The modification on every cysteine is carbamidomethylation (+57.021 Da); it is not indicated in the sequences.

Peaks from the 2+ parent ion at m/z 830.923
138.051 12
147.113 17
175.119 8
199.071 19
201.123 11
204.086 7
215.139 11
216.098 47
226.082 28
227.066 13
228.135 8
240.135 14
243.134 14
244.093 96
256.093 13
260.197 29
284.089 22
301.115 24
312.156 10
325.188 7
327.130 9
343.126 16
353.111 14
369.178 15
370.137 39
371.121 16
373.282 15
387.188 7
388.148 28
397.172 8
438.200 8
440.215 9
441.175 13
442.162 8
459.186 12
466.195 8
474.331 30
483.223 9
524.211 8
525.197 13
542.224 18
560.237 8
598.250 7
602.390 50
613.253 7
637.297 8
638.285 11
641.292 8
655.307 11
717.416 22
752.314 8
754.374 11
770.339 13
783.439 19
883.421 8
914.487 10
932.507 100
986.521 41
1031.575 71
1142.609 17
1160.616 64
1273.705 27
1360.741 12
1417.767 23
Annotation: {"y1 +K": 147.113, "y2 +L": 260.197, "y3 +I": 373.282, "y4 +T": 474.331, "y6 +GA": 602.390, "y7 +D": 717.416, "y9 +TN": 932.507, "y10 +V": 1031.575, "y11 +E": 1160.616, "y12 +L": 1273.705, "y13 +S": 1360.741, "y14 +G": 1417.767, "b2 +NE": 244.093, "b3 +G": 301.115, "b4 +S": 388.148, "y9-H2O": 914.487, "y11-H2O": 1142.609, "b2-H2O": 226.082, "b2-NH3": 227.066, "b3-NH3": 284.089, "b4-H2O": 370.137, "b4-NH3": 371.121, "b5-H2O": 483.223, "b6-NH3": 613.253, "a2": 216.098, "internal SL": 201.123, "internal TI": 215.139, "internal LE": 243.134, "internal EGSL": 387.188}
Best candidate: NEGSLEVTNDGATILK [0.99]
Formula: C69H117N19O28
Calculated mass: 1659.8315 Da
Bonds covered: 12 of 15
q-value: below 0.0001
Stretches of unproven order: N1-E2, T8-N9, G11-A12

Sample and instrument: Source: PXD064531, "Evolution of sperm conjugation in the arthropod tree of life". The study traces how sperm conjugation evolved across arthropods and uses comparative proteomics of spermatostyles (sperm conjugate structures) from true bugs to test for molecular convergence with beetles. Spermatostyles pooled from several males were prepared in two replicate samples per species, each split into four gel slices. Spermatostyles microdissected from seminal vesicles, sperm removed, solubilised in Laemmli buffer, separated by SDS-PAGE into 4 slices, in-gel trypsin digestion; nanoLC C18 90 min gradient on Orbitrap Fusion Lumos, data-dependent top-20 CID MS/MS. Enzyme: trypsin. Instrument for these spectra: Orbitrap Fusion Lumos.